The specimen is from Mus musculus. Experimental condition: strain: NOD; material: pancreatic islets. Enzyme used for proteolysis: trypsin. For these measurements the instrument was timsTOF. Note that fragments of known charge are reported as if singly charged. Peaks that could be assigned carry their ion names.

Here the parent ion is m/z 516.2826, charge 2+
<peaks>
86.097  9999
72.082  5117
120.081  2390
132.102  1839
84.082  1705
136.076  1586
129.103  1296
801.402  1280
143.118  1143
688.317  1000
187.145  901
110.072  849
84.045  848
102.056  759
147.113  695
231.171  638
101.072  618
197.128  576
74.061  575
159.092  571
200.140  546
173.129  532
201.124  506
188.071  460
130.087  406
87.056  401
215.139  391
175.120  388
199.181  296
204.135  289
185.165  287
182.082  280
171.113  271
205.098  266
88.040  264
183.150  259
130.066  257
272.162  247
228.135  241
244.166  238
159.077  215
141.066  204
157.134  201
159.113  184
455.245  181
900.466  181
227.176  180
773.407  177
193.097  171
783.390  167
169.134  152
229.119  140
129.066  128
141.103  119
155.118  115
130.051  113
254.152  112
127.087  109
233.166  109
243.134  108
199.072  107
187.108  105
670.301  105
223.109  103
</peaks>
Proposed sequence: no peptide assigned
Neutral mass: 1030.551 Da